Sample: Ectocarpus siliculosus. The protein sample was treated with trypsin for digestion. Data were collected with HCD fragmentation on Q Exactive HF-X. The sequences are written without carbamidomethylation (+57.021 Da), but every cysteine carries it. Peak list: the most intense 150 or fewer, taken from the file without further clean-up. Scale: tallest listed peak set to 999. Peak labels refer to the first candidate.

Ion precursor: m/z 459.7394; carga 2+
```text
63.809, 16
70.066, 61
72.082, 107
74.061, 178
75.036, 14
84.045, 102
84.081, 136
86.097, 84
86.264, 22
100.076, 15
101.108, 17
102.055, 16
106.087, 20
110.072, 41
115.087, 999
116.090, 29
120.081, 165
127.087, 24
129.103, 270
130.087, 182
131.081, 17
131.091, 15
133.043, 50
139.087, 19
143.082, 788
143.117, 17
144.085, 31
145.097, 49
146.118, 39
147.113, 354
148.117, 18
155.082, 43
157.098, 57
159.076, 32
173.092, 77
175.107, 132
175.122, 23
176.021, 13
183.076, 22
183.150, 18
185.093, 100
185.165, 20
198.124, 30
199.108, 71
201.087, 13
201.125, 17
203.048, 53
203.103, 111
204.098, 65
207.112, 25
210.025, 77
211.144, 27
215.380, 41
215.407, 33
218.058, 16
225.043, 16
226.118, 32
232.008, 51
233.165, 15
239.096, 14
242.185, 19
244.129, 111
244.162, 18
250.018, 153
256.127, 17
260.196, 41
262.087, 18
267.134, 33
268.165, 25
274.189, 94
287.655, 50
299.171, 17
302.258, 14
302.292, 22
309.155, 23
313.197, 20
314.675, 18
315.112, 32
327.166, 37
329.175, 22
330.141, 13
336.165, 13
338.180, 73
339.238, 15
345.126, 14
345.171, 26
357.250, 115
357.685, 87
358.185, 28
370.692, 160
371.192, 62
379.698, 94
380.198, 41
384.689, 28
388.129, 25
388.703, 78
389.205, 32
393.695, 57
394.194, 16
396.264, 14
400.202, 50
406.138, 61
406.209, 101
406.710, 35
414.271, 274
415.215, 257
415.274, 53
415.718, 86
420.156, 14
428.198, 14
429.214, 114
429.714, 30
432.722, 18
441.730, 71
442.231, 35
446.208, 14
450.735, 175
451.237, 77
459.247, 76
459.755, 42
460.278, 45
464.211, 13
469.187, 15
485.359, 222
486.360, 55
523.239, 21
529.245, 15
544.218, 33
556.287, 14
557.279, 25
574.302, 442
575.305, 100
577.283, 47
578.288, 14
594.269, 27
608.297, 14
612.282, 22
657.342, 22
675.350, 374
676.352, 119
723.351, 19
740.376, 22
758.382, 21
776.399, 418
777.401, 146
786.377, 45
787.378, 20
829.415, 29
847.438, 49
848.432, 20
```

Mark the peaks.
y(1) = 147.113, y(2) = 260.196, y(3) = 357.250, y(4) = 414.271, y(5) = 574.302, y(5)++ = 287.655, y(6) = 675.350, y(6)++ = 338.180, y(7) = 776.399, y(7)++ = 388.703, y(8) = 847.438, b(2) = 143.082, b(3) = 244.129, y(1)-H2O = 129.103, y(1)-NH3 = 130.087, y(2)-H2O = 242.185, y(3)-H2O = 339.238, y(4)-H2O = 396.264, y(5)-NH3 = 557.279, y(6)-H2O = 657.342, y(6)-H2O++ = 329.175, y(7)-H2O = 758.382, y(7)-H2O++ = 379.698, y(8)-H2O++ = 415.215, b(3)-H2O = 226.118, b(4)-H2O = 327.166, b(6)-H2O = 544.218, a(2) = 115.087, precursor-H2O++ = 450.735, int(GP-CO) = 127.087, int(AT-CO) = 145.097, int(GP) = 155.082, int(AT) = 173.092, int(TT-CO) = 175.107, int(PL-CO) = 183.150, int(TT-H2O) = 185.093, int(TT) = 203.103, int(PL) = 211.144, int(CG) = 218.058, int(TC) = 262.087, int(GPL) = 268.165, int(CGP) = 315.112, int(TTCG) = 420.156, int(CGPL) = 428.198, imm P = 70.066, imm T = 74.061, imm K-NH3 = 84.081, imm L/I = 86.097, imm K = 101.108, imm C(cam) = 133.043, a(2) 13C = 116.090, y(1)-NH3 13C = 131.091, b(2) 13C = 144.085, y(1) 13C = 148.117, y(7)-H2O++ 13C = 380.198, y(7)++ 13C = 389.205, y(4) 13C = 415.274, y(8)-H2O++ 13C = 415.718, precursor-H2O++ 13C = 451.237, y(5) 13C = 575.305, y(6) 13C = 676.352, y(7) 13C = 777.401

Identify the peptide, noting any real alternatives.
AATTCGPLK
Posterior probability: 0.99

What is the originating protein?
Ribulose bisphosphate carboxylase large chain (rbcL, D1J7D6), residues 451 to 459.